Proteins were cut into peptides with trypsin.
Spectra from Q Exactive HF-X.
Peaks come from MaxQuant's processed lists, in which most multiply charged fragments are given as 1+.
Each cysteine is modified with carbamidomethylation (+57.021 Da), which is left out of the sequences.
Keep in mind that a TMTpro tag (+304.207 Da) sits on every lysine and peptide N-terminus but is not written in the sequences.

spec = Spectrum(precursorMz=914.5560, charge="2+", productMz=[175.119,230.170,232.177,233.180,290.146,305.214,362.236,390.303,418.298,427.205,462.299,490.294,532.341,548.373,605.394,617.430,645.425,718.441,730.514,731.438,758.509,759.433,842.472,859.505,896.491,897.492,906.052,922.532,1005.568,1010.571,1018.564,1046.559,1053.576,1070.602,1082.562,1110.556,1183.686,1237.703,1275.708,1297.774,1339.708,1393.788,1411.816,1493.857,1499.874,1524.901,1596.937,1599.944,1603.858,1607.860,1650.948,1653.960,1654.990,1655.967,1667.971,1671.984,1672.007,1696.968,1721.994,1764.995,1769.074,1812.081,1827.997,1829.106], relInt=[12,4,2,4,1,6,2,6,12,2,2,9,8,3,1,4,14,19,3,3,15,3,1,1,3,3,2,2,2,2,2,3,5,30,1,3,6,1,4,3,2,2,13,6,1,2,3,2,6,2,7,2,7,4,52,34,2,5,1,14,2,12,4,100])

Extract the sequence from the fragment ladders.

The precursor ion at m/z 914.5560 carries charge 2+, so its neutral mass is 1827.097 Da.

y series, C-terminal end first, starting from the mass of water plus a proton (19.018):
y1 175.119: +156.101 = R
y2 290.146: +115.027 = D
y3 427.205: +137.059 = H
y4 859.505: +432.300 = K(+304.21)
y6 1070.602: +211.097 = a gap that may be N + P (this step gives no order)
y7 1183.686: +113.084 = L/I
From the last y ion up to MH+: 644.42 = a gap, not read here

b series, reading in from the N-terminus, initial value a proton (1.007):
b1 418.298: +417.291 = L/I with the terminal +304.21
b2 532.341: +114.043 = N
b3 645.425: +113.084 = L/I
b4 758.509: +113.084 = L/I

Together the steps give LNLL<gap 211.097>KHDR, with each open stretch written as its mass. L = Leu or Ile.

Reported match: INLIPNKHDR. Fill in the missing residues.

PN accounts for the 211.097 gap (calc. 211.096).
Calculated mass 1827.098 Da; observed 1827.097 Da.

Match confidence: very strong, 99%
Peaks accounted for: 175.12 is y1, 290.15 is y2, 305.21 is cleaved tag, 390.30 is a1, 418.30 is b1, 427.21 is y3, 532.34 is b2, 617.43 is a3, 645.43 is b3, 730.51 is a4, 758.51 is b4, 842.47 is y4-17, 859.51 is y4, 896.49 is internal PNKHD, 897.49 is internal PNKHD isotope, 1053.58 is y6-17, 1070.60 is y6, 1183.69 is y7, 1393.79 is y9-17